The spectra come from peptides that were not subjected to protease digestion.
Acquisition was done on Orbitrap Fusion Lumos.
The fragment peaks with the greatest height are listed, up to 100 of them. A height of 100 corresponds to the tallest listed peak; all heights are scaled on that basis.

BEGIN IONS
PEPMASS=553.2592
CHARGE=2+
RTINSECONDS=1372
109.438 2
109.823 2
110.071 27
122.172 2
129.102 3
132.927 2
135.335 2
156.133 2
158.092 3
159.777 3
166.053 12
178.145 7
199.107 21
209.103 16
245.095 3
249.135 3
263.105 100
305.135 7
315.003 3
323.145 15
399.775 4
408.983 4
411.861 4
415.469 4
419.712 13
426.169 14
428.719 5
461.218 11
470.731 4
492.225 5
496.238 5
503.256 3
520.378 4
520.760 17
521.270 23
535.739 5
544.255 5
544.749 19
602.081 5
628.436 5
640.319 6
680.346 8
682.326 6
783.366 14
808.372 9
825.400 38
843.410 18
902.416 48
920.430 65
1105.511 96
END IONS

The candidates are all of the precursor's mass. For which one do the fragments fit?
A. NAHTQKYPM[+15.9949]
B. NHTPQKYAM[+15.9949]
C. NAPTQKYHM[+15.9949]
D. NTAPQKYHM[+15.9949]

Option A. b and y ions that find a matching peak: 11 for A, 3 for B, 4 for C and 3 for D.

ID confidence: very high
Matched peaks:
110.071  H immonium
158.092  a2
166.053  y1
199.107  y2-CH4SO
209.103  internal AH
245.095  y2-H2O
263.105  y2
305.135  b3-H2O
323.145  b3
426.169  y3
470.731  b8(2+)
496.238  y8(2+)
521.270  internal TQKY
544.255  precursor-H2O(2+)
544.749  precursor-NH3(2+)
680.346  b6
682.326  y5
783.366  y6
825.400  b7-H2O
843.410  b7
902.416  y7-H2O
920.430  y7
1105.511  precursor